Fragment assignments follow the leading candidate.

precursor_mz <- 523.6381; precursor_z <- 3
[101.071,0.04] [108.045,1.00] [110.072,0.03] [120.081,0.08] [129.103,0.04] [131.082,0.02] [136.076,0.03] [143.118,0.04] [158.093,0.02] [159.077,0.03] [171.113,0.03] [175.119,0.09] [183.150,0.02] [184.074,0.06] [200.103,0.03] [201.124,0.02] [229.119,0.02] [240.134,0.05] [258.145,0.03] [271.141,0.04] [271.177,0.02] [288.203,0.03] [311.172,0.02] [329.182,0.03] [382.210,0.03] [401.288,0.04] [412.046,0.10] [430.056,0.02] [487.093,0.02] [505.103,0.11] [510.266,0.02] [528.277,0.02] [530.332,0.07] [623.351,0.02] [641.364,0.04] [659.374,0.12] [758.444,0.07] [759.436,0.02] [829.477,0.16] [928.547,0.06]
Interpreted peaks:
- 175.119: y1
- 288.203: y2
- 401.288: y3
- 530.332: y4
- 659.374: y5
- 758.444: y6
- 829.477: y7
- 928.547: y8
- 159.077: b2
- 258.145: b3
- 329.182: b4
- 528.277: b6
- 641.364: b7
- 158.093: y1-NH3
- 271.177: y2-NH3
- 240.134: b3-H2O
- 311.172: b4-H2O
- 382.210: b5-H2O
- 510.266: b6-H2O
- 623.351: b7-H2O
- 131.082: a2
- 271.141: int AAQ
- 101.071: immonium Q
Putative peptide: ASVAAQIVAVEELIR
Confidence: very high, 99%
Elemental formula: C69H121N19O22
Calculated monoisotopic mass: 1567.8934 Da
Error: -0.6 ppm
Matched intensity: 39%
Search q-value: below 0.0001
Protein: Acetylornithine deacetylase (NCU02227, Q7S4G6)
Protein positions: 180-194

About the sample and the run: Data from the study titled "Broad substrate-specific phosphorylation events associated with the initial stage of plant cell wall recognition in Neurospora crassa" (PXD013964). Organism(s): Neurospora crassa. Experimental condition: strain: FGSC 2489; genotype: wild type; medium: Vogel's salts, pre-grown on 2% sucrose; treatment: D-galacturonic acid + L-rhamnose; dose: 1 mM each; time: 2 minute. Digestion enzyme: trypsin. Tandem mass spectra were obtained on Q Exactive.